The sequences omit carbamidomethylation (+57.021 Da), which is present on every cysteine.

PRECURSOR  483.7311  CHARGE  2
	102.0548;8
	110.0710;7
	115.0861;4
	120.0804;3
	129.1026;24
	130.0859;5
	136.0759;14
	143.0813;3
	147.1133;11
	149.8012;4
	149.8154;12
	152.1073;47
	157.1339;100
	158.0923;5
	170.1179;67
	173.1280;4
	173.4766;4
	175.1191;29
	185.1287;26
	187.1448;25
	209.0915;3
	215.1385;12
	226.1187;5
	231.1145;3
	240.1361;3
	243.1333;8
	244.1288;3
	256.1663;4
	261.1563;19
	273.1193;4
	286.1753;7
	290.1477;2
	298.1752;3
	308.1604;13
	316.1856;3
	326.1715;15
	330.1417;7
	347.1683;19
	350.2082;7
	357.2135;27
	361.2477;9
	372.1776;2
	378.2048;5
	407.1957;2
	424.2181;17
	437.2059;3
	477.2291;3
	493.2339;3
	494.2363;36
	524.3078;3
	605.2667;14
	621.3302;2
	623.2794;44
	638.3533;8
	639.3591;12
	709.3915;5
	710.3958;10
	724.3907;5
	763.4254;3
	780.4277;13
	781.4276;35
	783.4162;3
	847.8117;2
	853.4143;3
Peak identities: 175.1191 = y1+, 290.1477 = y2+, 347.1683 = y3+, 494.2363 = y4+, 623.2794 = y5+, 158.0923 = y1-NH3+, 273.1193 = y2-NH3+, 330.1417 = y3-NH3+, 605.2667 = y5-H2O+, 326.1715 = b2-H2O+, 102.0548 = a1+, 316.1856 = a2+, 120.0804 = imm(F)
Sequence: EK(+86.04)EFGDR (prob. 0.90)
Chemical formula: C41H63N11O16
Calculated monoisotopic mass: 965.4454 Da
Error: +2.3 ppm
Intensity explained: 23%
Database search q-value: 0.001
Species: Mus musculus
Neutral mass: 965.448 Da

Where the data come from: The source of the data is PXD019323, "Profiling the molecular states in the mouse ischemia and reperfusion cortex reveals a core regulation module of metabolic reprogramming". In terms of species, the sample is from Mus musculus. Peptides were produced with trypsin as the protease. Instrument used: Q Exactive Plus. Fragmentation used: HCD.